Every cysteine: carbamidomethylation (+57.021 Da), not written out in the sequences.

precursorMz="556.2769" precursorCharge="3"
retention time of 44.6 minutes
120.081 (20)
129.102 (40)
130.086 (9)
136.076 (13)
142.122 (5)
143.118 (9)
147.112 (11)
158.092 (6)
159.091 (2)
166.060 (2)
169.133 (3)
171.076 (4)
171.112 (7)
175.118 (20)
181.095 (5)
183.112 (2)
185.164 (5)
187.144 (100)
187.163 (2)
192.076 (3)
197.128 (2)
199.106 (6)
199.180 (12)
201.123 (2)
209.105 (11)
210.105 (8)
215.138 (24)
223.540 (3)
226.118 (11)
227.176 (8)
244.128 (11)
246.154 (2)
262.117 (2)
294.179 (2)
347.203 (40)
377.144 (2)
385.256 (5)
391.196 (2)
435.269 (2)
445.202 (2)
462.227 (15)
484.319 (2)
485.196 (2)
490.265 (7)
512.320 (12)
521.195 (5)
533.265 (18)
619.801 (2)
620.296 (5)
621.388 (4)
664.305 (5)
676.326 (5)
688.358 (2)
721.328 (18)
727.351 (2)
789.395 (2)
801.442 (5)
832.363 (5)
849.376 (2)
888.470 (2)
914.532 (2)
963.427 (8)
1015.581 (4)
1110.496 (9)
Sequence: TLVDKFNQGMAN(+0.98)TAR
Confidence: secure
Chemical formula: C70H115N21O24S
Monoisotopic mass: 1665.8145 Da
Mass error: -3.3 ppm
Explained intensity: 56%
Bonds covered: 11 of 14
Protein: Protein disulfide isomerase Creld2 (Creld2, Q9CYA0)
Observed mass: 1665.809 Da
Annotation:
| m/z | ion |
|---|---|
| 187.144 | a2 |
| 347.203 | y3 |
| 215.138 | b2 |
| 120.081 | immonium F |
| 175.118 | y1 |
| 533.265 | y5 |
| 721.328 | y7 |
| 462.227 | y4 |
| 244.128 | internal DK |
| 1110.496 | y10 |
| 963.427 | y9 |
| 490.265 | internal VDKF |
| 158.092 | y1-NH3 |
| 832.363 | y8-NH3 |
| 664.305 | y6 |
| 197.128 | b2-H2O |
| 619.801 | y11²⁺ |
| 445.202 | y4-NH3 |
| 246.154 | y2 |
| 391.196 | internal DKF |
| 262.117 | internal FN |

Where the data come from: Origin (species): Mus musculus. Recorded for this sample: material: male germ cells; fraction: fraction 3. The digestion used trypsin. Run on Q Exactive HF, fragmented with HCD.